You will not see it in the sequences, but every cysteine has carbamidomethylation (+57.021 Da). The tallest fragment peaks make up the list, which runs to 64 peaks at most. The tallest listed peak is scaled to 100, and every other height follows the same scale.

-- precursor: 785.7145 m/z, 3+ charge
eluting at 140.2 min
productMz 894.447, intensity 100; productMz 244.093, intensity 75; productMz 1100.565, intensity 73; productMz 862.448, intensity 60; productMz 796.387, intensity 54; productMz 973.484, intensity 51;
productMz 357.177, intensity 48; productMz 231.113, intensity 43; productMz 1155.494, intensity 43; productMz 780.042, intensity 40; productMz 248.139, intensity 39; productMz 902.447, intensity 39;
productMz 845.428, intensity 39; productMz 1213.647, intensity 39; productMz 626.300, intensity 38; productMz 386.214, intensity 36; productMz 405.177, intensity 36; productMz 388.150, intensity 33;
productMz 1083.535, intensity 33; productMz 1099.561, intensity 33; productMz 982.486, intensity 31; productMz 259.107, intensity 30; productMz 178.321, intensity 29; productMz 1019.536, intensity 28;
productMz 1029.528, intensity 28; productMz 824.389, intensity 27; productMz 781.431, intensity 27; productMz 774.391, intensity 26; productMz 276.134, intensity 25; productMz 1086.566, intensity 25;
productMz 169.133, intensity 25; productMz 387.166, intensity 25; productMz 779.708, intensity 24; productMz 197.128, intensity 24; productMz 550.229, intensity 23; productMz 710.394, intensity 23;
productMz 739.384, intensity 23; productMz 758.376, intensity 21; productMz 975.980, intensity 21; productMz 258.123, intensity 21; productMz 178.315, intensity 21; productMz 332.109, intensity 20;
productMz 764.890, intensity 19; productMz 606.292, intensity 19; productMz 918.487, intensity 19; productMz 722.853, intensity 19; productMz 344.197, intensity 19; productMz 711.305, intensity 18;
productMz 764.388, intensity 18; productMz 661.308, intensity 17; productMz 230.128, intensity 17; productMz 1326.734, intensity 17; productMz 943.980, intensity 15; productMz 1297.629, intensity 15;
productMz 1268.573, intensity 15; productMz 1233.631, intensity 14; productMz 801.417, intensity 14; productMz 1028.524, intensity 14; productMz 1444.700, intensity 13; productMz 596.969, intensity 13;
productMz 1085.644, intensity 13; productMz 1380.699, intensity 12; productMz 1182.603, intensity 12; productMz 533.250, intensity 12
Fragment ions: [(386.214, "y4"), (533.250, "y5 +M(ox)"), (661.308, "y6 +Q"), (774.391, "y7 +L"), (845.428, "y8 +A"), (982.486, "y9 +H"), (1083.535, "y10 +T"), (1182.603, "y11 +V"), (1297.629, "y12 +D"), (1444.700, "y13 +F"), (722.853, "y13^2+"), (796.387, "y14^2+ +F"), (894.447, "y16^2+ +PV"), (975.980, "y17^2+ +Y"), (276.134, "b2 +QF"), (405.177, "b3 +E"), (710.394, "y7-CH4SO"), (781.431, "y8-CH4SO"), (918.487, "y9-CH4SO"), (1019.536, "y10-CH4SO"), (1233.631, "y12-CH4SO"), (1380.699, "y13-CH4SO"), (764.388, "y14-CH4SO^2+"), (862.448, "y16-CH4SO^2+"), (943.980, "y17-CH4SO^2+"), (258.123, "b2-H2O"), (259.107, "b2-NH3"), (387.166, "b3-H2O"), (388.150, "b3-NH3"), (550.229, "b4-H2O"), (248.139, "a2"), (779.708, "parent-H2O^3+"), (780.042, "parent-NH3^3+"), (169.133, "internal PV-CO"), (197.128, "internal PV"), (344.197, "internal PVF"), (606.292, "internal PVFFD"), (764.890, "y14-CH4SO^2+ isotope")]
Leading candidate: QFEYPVFFDVTHALQM(ox)PGGR, confident
Mods: oxidation on M16; Chemical formula: C109H155N27O30S; Calculated monoisotopic mass: 2354.1154 Da; Cleavages seen: 14 of 19

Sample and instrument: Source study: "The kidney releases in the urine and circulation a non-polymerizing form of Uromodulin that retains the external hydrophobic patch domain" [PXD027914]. Experimental condition: organism: Homo sapiens; method: Orbitrap Fusion Lumos, trypsin digest, EThcD. Proteolytic enzyme: trypsin. Ion dissociation was performed by HCD.